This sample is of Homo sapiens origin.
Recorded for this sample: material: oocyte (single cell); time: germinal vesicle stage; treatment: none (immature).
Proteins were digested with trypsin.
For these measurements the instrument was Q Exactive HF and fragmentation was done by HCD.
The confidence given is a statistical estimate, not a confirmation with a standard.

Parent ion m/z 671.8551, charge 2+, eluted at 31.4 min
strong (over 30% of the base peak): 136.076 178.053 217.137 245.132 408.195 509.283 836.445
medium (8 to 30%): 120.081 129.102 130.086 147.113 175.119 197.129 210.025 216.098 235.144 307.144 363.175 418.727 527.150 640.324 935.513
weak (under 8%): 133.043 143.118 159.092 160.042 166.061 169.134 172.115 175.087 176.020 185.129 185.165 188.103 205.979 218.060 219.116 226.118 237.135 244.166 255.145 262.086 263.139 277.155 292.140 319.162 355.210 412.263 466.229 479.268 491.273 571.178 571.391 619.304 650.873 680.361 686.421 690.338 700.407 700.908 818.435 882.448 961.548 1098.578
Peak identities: 129.102 is y1-H2O+; 130.086 is y1-NH3+; 136.076 is imm. Y; 147.113 is y1+; 169.134 is internal VP-CO; 197.129 is internal VP; 217.137 is a2+; 235.144 is internal YV-CO; 245.132 is b2+; 263.139 is internal YV; 277.155 is internal LY; 292.140 is internal PGH; 355.210 is y3+; 363.175 is internal PGHA; 408.195 is b3+; 418.727 is y8++; 509.283 is y5+; 619.304 is internal PVMPGH; 640.324 is y6+; 836.445 is y8+; 935.513 is y9+; 1098.578 is y10+
Top hit: MLYVPVMPGHAK
Conf.: 99%
Runners-up: none found
Mods: none
Formula: C62H99N15O14S2
Monoisotopic mass: 1341.6937 Da
Precursor mass error: +1.4 ppm
Matched intensity: 66%
Bond coverage: 7 of 11
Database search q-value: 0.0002
Protein match: Ubiquitin-like modifier-activating enzyme 6 (UBA6, A0AVT1)
Taxon: Homo sapiens
Measured neutral mass: 1341.696 Da
Order not fixed by the main ion series: M1-L2, P5-V6, P8-G9, H10-A11